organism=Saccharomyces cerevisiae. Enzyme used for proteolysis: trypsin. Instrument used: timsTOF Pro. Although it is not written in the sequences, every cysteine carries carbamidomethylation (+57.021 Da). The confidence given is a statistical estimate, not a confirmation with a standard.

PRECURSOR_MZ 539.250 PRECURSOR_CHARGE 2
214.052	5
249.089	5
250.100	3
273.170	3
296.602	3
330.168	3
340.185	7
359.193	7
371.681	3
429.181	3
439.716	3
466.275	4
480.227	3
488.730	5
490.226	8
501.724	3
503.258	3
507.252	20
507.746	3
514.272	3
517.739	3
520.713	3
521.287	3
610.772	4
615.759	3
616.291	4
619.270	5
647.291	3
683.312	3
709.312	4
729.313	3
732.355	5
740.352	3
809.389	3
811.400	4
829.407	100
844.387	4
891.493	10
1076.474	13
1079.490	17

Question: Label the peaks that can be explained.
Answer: 249.089: b2 | 340.185: internal-PIE | 359.193: y3 | 488.730: y8^2 | 490.226: y4 | 507.252: parent-CH4SO^2 | 619.270: y5 | 732.355: y6 | 811.400: y7-H2O | 829.407: y7

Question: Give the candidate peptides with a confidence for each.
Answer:
* TM(+15.99)PIEMPDK 99%